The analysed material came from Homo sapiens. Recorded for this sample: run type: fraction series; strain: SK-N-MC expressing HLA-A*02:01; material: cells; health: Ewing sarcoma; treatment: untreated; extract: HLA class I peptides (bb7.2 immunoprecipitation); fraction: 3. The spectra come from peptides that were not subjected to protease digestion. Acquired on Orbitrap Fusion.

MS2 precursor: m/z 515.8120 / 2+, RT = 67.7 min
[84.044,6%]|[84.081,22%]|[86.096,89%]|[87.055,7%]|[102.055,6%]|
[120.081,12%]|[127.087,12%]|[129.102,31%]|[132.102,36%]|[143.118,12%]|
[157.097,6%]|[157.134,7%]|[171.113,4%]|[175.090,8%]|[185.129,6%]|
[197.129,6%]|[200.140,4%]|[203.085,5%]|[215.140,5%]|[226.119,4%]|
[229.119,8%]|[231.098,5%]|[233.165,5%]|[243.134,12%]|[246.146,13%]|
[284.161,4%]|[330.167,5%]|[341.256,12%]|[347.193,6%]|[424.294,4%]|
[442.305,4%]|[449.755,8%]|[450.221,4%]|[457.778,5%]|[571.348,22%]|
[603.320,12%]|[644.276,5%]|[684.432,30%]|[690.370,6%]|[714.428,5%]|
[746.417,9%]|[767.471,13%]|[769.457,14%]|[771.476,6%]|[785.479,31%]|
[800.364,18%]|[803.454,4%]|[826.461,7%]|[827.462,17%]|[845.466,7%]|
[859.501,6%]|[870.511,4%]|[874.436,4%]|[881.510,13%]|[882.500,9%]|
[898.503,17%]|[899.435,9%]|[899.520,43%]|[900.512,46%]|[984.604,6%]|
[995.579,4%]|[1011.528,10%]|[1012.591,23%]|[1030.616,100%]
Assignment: KLVTELTNL
Est. probability: 0.99
Modified residues: none
Error: +2.4 ppm
Organism: Homo sapiens
Measured neutral mass: 1029.609 Da
Order not fixed by the main ion series: K1-V3
Ion assignments: 1030.616 = parent | 86.096 = imm. L/I | 899.520 = b8 | 132.102 = y1 | 785.479 = b7 | 684.432 = b6 | 84.081 = imm. K-NH3 | 571.348 = b5 | 246.146 = y2 | 767.471 = b7-H2O | 881.510 = b8-H2O | 341.256 = b3 | 882.500 = b8-NH3 | 229.119 = y2-NH3 | 87.055 = imm. N | 84.044 = imm. E-H2O | 102.055 = imm. E | 347.193 = y3 | 690.370 = y6 | 330.167 = y3-NH3 | 442.305 = b4 | 424.294 = b4-H2O